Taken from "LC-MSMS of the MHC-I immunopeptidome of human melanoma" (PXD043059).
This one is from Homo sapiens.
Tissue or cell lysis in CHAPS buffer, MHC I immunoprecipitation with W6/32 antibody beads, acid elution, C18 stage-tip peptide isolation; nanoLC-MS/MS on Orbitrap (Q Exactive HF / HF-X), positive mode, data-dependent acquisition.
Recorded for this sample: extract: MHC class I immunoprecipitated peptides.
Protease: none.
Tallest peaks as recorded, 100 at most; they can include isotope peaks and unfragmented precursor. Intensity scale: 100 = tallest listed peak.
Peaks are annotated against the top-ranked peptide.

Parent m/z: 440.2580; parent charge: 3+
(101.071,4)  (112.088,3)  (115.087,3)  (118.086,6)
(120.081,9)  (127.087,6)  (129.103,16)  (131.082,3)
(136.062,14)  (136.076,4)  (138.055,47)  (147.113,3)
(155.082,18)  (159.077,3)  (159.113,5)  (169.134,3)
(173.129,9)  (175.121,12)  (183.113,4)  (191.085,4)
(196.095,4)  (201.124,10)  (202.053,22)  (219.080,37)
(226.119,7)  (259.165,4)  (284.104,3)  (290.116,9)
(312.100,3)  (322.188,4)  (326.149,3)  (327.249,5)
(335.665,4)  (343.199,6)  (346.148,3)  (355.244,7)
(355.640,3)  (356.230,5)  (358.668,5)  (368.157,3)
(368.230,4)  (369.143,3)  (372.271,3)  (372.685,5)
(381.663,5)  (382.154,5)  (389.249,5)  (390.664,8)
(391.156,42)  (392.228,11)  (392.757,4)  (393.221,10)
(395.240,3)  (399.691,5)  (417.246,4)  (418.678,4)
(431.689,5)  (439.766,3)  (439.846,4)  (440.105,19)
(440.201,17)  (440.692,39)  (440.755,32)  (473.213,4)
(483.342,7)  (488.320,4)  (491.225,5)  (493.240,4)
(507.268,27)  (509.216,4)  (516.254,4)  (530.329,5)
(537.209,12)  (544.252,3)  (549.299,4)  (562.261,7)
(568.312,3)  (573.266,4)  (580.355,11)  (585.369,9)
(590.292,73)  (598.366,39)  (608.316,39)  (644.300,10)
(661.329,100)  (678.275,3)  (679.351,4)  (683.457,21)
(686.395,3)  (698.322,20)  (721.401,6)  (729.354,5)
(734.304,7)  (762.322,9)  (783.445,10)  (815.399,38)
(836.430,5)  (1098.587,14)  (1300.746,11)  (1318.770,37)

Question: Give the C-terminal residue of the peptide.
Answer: R, that is, arginine.

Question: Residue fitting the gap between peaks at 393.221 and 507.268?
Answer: The gap is 114.047, which matches asparagine (N), residue mass 114.043.

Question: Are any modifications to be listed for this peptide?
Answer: Nope.

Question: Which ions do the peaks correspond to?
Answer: y1 = 175.12; y2 = 322.19; y3 = 393.22; y4 = 507.27; y5 = 608.32; y6 = 721.40; y7 = 836.43; b3 = 355.24; b4 = 483.34; b5 = 598.37; b6 2+ = 356.23; b2-NH3 2+ = 120.08; b5-H2O = 580.36; a3 = 327.25; precursor = 1318.77; R-NH3 immonium = 112.09

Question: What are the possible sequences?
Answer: RVVKDITNAFR, probability 0.99